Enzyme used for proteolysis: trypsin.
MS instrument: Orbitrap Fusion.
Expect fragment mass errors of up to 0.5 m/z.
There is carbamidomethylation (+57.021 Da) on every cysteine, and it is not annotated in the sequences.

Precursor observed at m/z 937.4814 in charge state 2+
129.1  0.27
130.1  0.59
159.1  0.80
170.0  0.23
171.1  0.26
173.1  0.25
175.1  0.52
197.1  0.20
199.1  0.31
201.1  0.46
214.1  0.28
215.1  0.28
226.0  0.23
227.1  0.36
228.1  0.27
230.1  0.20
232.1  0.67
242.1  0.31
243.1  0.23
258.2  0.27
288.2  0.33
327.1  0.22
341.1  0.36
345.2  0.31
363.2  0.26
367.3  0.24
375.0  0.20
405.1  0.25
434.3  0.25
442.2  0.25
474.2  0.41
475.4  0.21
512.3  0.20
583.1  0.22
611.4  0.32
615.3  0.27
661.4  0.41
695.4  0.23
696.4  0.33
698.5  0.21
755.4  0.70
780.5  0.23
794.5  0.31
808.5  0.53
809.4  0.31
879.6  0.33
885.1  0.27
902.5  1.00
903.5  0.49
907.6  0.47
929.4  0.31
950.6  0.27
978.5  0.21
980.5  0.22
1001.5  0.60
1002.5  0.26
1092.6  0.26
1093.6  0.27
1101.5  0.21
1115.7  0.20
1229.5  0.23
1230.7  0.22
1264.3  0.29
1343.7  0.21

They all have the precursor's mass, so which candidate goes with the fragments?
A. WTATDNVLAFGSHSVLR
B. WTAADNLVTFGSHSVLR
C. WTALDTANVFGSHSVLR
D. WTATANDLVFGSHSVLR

WTATANDLVFGSHSVLR, candidate D.

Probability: 99%
Fragment matches: y(1) (175.1), y(2) or b(2) (288.2), b(3)-H2O (341.1), b(4)-H2O (442.2), y(4) (474.2), y(5) (611.4), y(11)++ (615.3), y(6) (698.5), y(7) (755.4), y(8) (902.5), y(8) 13C (903.5), prec-NH3++ (929.4), y(9) (1001.5), y(9) 13C (1002.5), b(10)-H2O (1101.5), y(12) (1343.7)